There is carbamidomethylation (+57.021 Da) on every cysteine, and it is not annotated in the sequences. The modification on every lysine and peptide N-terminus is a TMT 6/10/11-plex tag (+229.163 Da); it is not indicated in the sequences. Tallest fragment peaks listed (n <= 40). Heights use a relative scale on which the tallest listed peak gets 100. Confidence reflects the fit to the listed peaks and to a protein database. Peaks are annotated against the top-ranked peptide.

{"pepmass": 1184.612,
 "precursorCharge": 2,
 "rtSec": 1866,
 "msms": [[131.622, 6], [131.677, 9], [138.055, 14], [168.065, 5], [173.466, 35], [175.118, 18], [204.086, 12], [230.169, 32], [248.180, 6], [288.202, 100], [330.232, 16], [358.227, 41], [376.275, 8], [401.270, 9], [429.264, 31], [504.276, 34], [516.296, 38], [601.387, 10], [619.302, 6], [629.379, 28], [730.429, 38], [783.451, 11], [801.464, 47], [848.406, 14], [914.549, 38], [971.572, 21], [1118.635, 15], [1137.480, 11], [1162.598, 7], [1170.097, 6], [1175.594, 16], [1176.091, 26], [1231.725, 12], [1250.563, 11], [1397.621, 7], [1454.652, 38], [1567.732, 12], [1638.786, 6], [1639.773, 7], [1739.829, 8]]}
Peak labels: 175.118 [y1 +R]; 288.202 [y2 +L]; 504.276 [y4 +TD]; 619.302 [y5 +D]; 848.406 [y7 +TQ]; 1137.480 [y9 +CE]; 1250.563 [y10 +I]; 1397.621 [y11 +F]; 1454.652 [y12 +G]; 1567.732 [y13 +I]; 1638.786 [y14 +A]; 1739.829 [y15 +T]; 358.227 [b1 +Q]; 429.264 [b2 +A]; 516.296 [b3 +S]; 629.379 [b4 +L]; 730.429 [b5 +T]; 801.464 [b6 +A]; 914.549 [b7 +I]; 971.572 [b8 +G]; 1118.635 [b9 +F]; 1231.725 [b10 +I]; 783.451 [b6-H2O]; 330.232 [a1]; 401.270 [a2]; 601.387 [a4]; 1175.594 [prec-H2O++]; 1176.091 [prec-NH3++]; 230.169 [cleaved tag]
Putative peptide: QASLTAIGFICETQDTDLR [fairly high, 90%]
Formula: C98[13C]4H167N26[15N]O35S | Bond coverage: 15 of 18 | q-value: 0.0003 | Protein match: Importin-95 (CTHT_0012280, G0S143) | Location: 152-170 | Measured neutral mass: 2367.209 Da

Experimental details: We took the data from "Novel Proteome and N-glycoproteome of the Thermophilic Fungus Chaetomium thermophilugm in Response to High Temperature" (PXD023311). Species of origin: Thermochaetoides thermophila. Recorded for this sample: strain: CGMCC 3.17990; material: mycelium; medium: CCM medium; time: 3 days growth; temperature: 30, 50 and 55 °C mixed in one TMT set; fraction: 17. Protease: trypsin. Instrument: Q Exactive Plus, HCD.